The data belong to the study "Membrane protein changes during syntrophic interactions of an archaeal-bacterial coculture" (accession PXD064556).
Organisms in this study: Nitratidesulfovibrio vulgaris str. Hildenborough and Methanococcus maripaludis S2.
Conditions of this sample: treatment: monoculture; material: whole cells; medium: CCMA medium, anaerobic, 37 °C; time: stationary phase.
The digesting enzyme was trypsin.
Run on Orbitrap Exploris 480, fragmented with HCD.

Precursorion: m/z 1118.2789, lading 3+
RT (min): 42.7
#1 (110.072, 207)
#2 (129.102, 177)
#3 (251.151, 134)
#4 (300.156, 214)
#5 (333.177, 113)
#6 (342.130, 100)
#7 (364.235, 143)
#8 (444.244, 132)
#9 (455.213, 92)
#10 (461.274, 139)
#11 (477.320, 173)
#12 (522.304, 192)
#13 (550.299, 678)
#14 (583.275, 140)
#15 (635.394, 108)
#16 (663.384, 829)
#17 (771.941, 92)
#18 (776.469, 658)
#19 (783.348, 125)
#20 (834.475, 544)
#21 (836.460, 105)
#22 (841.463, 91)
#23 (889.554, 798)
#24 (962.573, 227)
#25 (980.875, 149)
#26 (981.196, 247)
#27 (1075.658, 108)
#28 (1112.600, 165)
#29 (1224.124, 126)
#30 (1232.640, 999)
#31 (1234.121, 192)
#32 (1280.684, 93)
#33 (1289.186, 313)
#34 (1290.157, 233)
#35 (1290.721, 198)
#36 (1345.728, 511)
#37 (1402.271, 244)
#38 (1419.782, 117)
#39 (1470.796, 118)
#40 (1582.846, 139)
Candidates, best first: {"ADIIHILIPDELQAEVYESQIKPYLKEGK": "99%"}
Modified residues: none
Elemental formula: C154H246N36O47
Explained intensity: 89%
Backbone bonds with an ion: 15 of 28
Source protein: Ketol-acid reductoisomerase (NADP(+)) (ilvC, Q6LZH4)
Position in protein: 73-101
Organism: Methanococcus maripaludis
Measured neutral mass: 3351.815 Da
Assigned peaks: 1232.640 [y21^2+]; 663.384 [b6]; 889.554 [b8]; 550.299 [b5]; 776.469 [b7]; 834.475 [y7]; 1345.728 [y23^2+]; 1289.186 [y22^2+]; 1402.271 [y24^2+]; 962.573 [y8]; 300.156 [b3]; 110.072 [immonium H]; 522.304 [a5]; 129.102 [y1-H2O]; 477.320 [IIHI internal]; 1112.600 [p-NH3^3+]; 364.235 [IIH internal]; 583.275 [PDELQ internal]; 1582.846 [y13]; 461.274 [y4]; 251.151 [IH internal]; 444.244 [y4-NH3]; 1224.124 [y21-NH3^2+]; 1470.796 [y25^2+]; 1419.782 [y12]; 333.177 [y3]; 1075.658 [y9]; 635.394 [a6]; 836.460 [b15^2+]; 342.130 [PDE internal]; 1280.684 [y22-NH3^2+]; 771.941 [b14^2+]; 455.213 [IPDE internal]; 841.463 [y14^2+]